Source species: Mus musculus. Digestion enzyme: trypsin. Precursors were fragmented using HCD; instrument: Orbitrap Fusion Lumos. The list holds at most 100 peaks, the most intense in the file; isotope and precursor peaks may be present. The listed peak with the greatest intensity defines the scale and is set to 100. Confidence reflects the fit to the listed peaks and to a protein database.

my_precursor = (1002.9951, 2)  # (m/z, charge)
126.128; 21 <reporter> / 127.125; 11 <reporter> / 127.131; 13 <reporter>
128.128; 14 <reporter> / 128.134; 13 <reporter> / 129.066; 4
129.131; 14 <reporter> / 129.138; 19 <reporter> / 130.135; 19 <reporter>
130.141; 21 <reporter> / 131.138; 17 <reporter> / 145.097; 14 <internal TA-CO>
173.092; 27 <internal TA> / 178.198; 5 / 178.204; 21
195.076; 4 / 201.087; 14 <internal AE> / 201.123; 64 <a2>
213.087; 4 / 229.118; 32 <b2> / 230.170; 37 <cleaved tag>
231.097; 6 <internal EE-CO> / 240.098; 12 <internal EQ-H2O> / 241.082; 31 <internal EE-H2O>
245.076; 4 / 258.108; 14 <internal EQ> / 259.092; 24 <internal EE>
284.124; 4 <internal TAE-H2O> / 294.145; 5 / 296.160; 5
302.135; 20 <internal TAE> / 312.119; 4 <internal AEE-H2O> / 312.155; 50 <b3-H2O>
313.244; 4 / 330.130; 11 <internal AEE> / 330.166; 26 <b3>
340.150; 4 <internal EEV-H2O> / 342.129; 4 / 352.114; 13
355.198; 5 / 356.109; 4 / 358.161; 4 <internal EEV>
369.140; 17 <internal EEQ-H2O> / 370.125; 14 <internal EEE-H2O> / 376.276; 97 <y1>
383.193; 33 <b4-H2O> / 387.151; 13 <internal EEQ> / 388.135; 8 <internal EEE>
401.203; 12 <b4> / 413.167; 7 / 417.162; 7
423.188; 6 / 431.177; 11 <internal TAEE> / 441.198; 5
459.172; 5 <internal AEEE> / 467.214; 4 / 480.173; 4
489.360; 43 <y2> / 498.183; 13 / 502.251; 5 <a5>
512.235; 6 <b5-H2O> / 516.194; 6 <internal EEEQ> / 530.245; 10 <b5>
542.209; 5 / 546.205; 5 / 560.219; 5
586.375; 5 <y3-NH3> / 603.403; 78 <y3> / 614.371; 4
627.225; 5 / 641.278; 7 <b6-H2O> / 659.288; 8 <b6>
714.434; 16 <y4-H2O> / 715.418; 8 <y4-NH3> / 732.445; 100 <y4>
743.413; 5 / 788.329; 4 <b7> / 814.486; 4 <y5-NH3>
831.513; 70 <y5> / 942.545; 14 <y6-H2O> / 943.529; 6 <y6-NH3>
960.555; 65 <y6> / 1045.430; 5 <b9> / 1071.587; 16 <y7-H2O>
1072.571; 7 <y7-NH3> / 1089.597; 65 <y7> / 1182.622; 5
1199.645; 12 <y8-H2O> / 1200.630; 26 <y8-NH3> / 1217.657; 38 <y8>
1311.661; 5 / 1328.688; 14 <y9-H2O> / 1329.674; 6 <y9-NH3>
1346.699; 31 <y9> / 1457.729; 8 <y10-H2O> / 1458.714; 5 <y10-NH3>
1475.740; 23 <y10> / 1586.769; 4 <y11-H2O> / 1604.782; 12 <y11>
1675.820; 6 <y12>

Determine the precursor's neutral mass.
(m/z − 1.00728) × 2 = 2003.976 Da.

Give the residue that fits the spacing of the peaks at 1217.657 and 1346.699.
Difference 129.042, in line with glutamate (E) (residue mass 129.043).

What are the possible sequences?
1) DITAEEEQEEVENLK[+229.1629] (prob. 99%)